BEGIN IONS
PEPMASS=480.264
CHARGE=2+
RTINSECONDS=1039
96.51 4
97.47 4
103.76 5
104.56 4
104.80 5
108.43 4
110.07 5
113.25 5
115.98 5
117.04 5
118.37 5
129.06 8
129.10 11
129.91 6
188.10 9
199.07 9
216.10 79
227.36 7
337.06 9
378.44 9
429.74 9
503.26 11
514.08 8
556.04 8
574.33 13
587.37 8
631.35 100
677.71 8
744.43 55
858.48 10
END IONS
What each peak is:
y5: 574.33
y6: 631.35
y7: 744.43
y8: 858.48
y8(2+): 429.74
b2: 216.10
y1-H2O: 129.10
b2-NH3: 199.07
a2: 188.10
Interpretation: TNIGSRPSK
Conf.: secure
PTMs: none
Calculated monoisotopic mass: 958.5196 Da
Share of listed intensity explained: 69%
Cleavages seen: 4 of 8
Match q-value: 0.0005
Protein match: Phosphoenolpyruvate carboxylase (Fjoh_2806, A5FG47)
Species: Flavobacterium johnsoniae
Measured neutral mass: 958.513 Da
Order taken from the database: S5-K9

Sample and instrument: Organism of origin: Flavobacterium johnsoniae UW101. Experimental condition: strain: UW101; material: soluble fraction; extract: SDS-PAGE gel bands, trypsin digest. Digest: trypsin. The peptides were measured on Orbitrap Fusion Lumos.